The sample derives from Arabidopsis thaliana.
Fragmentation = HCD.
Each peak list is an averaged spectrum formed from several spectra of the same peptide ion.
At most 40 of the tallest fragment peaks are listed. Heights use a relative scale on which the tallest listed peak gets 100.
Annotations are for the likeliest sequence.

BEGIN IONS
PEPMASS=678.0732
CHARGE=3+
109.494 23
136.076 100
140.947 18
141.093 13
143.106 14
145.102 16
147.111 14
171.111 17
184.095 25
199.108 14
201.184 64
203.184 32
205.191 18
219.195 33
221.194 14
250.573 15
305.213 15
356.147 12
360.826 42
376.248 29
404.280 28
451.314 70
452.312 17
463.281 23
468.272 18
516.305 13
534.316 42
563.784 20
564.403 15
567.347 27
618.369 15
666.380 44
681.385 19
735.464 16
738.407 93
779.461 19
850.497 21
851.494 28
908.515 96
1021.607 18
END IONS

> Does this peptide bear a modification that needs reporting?
Yes, record an iTRAQ 8-plex tag on the N-terminus and an iTRAQ 8-plex tag on K14.

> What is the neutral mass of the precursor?
(m/z − 1.00728) × 3 = 2031.198 Da.

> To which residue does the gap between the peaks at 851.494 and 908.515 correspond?
Delta = 57.021; match: glycine (G) (residue mass 57.021).

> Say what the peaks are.
451.31: y1
564.40: y2
735.46: y4
376.25: b1
463.28: b2
534.32: b3
681.39: b4
738.41: b5
851.49: b6
908.52: b7
1021.61: b8
516.31: b3-H2O
171.11: internal-GL
136.08: immonium Y
305.21: cleaved tag
452.31: y1 M+1

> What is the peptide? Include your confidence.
{"(itraq8)-ASAFGLGLIYGNIK(itraq8)": "very strong"}

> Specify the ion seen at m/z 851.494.
m/z 851.494 corresponds to b6, i.e. the first 6 residues (ASAFGL), charge 1+.

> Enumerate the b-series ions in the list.
b1, b2, b3, b4, b5, b6, b7 and b8.